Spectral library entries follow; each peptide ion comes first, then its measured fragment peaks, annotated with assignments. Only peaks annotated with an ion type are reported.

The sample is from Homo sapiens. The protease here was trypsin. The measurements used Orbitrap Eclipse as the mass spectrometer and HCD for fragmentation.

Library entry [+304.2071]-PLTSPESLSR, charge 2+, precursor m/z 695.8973
158.092 26 y1-NH3+
175.118 77 y1+
245.124 38 y2-NH3+
262.150 16 y2+
305.214 100 tag ion
375.234 20 y3+
462.267 98 y4+
487.356 28 a2+
515.350 41 b2+
598.387 11 b3-H2O+
616.398 34 b3+
671.335 15 y6-NH3+
685.419 14 b4-H2O+
688.362 31 y6+
703.431 61 b4+
775.395 26 y7+
876.440 25 y8+
929.525 13 b6+
P(correct): 0.99

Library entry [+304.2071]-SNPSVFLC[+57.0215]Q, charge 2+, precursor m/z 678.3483
120.080 53 Imm-F
147.076 28 y1+
289.096 36 y2-H2O+
307.106 74 y2+
392.245 20 b1+
506.288 79 b2+
662.373 16 a4+
672.361 53 b4-H2O+
690.372 87 b4+
761.445 36 a5+
771.428 20 b5-H2O+
772.414 16 b5-NH3+
789.439 100 b5+
936.510 62 b6+
1049.588 25 b7+
P(correct): 0.99

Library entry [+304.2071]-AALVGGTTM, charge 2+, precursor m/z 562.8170
150.057 10 y1+
157.096 6 VG internal
175.107 3 TT-CO internal
185.091 12 TT-H2O internal
198.086 12 GGT-H2O internal
203.102 5 TT internal
214.117 7 VGG internal
216.097 3 GGT internal
233.094 6 y2-H2O+
251.105 22 y2+
305.213 5 tag ion
348.255 3 a1+
376.250 15 b1+
391.163 3 y4-H2O+
447.287 39 b2+
532.375 10 a3+
560.370 100 b3+
631.443 4 a4+
659.438 44 b4+
716.459 24 b5+
773.481 19 b6+
846.536 3 a7+
856.517 11 b7-H2O+
874.529 5 b7+
P(correct): 0.99

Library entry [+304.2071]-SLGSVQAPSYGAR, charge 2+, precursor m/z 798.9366
136.076 21 Imm-Y
158.092 21 y1-NH3+
175.119 72 y1+
229.129 8 y2-NH3+
240.134 6 LGS-H2O internal
246.156 8 y2+
258.145 7 LGS internal
286.151 16 y3-NH3+
292.129 9 YGA internal
297.156 9 QAP internal
303.177 21 y3+
305.214 31 tag ion
308.123 7 SYG internal
315.166 11 SVQ internal
330.145 13 PSY-H2O internal
348.155 11 PSY internal
364.252 18 a1+
384.187 7 QAPS internal
392.246 91 b1+
405.176 14 PSYG internal
449.214 29 y4-NH3+
466.241 29 y4+
476.214 22 PSYGA internal
477.335 15 a2+
505.330 30 b2+
553.273 9 y5+
562.352 31 b3+
621.389 13 a4+
631.373 17 b4-H2O+
633.298 67 y6-NH3+
649.384 82 b4+
650.325 100 y6+
704.335 25 y7-NH3+
720.456 18 a5+
721.362 55 y7+
730.442 14 b5-H2O+
748.452 48 b5+
789.931 16 p-H2O++
831.411 7 y8-H2O+
832.394 20 y8-NH3+
848.515 12 a6+
849.420 37 y8+
876.510 81 b6+
947.546 45 b7+
948.488 30 y9+
1035.519 33 y10+
1092.541 86 y11+
1131.632 7 b9+
1205.624 74 y12+
1405.719 12 b12-NH3+
1406.714 13 b12-NH3+ isotope
P(correct): 0.99

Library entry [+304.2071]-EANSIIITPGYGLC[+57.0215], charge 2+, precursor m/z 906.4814
136.075 45 Imm-Y
179.048 64 y1+
292.131 16 y2+
305.214 38 tag ion
318.143 15 PGY internal
375.165 36 PGYG internal
406.261 31 a1+
434.255 52 b1+
505.293 19 b2+
619.333 28 b3+
666.289 53 y6+
688.355 33 b4-H2O+
706.366 81 b4+
801.440 37 b5-H2O+
819.450 100 b5+
932.533 83 b6+
1045.618 22 b7+
P(correct): 0.99

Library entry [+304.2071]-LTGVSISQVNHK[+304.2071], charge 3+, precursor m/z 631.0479
110.071 32 Imm-H
173.128 8 SI-CO internal
183.113 4 SI-H2O internal
201.123 8 SI internal
216.097 16 SQ internal
252.109 9 NH internal
294.693 40 y2++
305.214 44 tag ion
343.201 12 y3-NH3++
351.714 17 y3++
390.303 15 a1+
392.735 5 y4-NH3++
418.298 40 b1+
451.320 100 y1+
456.766 5 y5-NH3++
501.334 4 b2-H2O+
508.793 5 y6++
519.346 21 b2+
570.367 4 y2-H2O+
576.368 48 b3+
588.378 52 y2+
647.441 18 a4+
675.436 61 b4+
685.395 13 y3-NH3+
702.421 44 y3+
734.472 5 a5+
737.419 4 y11++
744.457 44 b5-H2O+
762.468 79 b5+
801.490 14 y4+
847.557 5 a6+
857.541 14 b6-H2O+
875.551 15 b6+
912.521 5 y5-NH3+
944.573 17 b7-H2O+
962.584 15 b7+
999.558 5 y6-NH3+
1016.580 13 y6+
1072.630 10 b8-H2O+
1090.642 11 b8+
1189.710 7 b9+
1216.695 5 y8+
1303.747 5 b10+
P(correct): 0.99